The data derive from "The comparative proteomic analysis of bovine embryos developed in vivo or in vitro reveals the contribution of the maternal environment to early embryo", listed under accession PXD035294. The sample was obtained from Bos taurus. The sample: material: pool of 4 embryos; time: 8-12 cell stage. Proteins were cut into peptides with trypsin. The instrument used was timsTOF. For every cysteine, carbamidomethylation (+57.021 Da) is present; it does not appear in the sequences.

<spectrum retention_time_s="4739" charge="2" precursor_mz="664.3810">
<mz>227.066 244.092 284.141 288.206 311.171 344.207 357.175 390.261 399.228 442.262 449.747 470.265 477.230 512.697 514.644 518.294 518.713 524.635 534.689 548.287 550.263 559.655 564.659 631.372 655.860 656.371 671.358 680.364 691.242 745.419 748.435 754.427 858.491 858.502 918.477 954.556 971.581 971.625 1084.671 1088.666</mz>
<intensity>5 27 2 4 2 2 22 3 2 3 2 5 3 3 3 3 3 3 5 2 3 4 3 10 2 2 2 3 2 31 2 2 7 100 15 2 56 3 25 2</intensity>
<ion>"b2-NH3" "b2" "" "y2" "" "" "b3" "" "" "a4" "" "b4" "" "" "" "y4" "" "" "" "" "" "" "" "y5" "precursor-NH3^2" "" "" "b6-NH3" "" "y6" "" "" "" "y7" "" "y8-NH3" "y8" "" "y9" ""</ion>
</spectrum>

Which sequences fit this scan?
DQLILNLETLR
Estimated probability: 99%

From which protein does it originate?
PTPRF interacting protein alpha 1 (PPFIA1, F1MD37), residues 523 to 533.

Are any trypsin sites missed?
No missed sites.

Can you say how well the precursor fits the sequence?
m/z calculated: 664.3826. Resulting error: -2.5 ppm.